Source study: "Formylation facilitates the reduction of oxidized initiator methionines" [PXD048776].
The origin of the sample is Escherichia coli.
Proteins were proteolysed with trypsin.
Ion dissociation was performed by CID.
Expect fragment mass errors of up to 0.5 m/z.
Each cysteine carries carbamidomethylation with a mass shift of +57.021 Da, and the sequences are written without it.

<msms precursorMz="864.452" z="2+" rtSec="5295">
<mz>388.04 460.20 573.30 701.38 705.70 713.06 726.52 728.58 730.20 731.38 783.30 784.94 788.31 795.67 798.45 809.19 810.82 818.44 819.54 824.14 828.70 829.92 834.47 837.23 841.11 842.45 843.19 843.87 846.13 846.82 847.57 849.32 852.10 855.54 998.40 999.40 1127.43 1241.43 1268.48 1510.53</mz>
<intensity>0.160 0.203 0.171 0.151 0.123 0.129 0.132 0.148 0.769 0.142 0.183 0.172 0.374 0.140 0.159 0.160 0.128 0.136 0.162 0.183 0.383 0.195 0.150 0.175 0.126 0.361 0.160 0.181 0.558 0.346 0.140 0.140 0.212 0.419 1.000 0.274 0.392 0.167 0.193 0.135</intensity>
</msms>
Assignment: (+26.02)-VFDVNEPLSQINQAK
Estimated confidence: 80%
Runners-up: anything else (20%)
Peak annotations:
  460.20 y4
  573.30 y5
  701.38 y6
  788.31 y7
  998.40 y9
  1127.43 y10
  1241.43 y11
  728.58 y13^2
  388.04 b3
  730.20 b6
  1268.48 b11
  1510.53 b13
  713.06 b6-NH3
  809.19 b7-H2O
  855.54 parent-H2O^2
  731.38 b6 M+1
  999.40 y9 M+1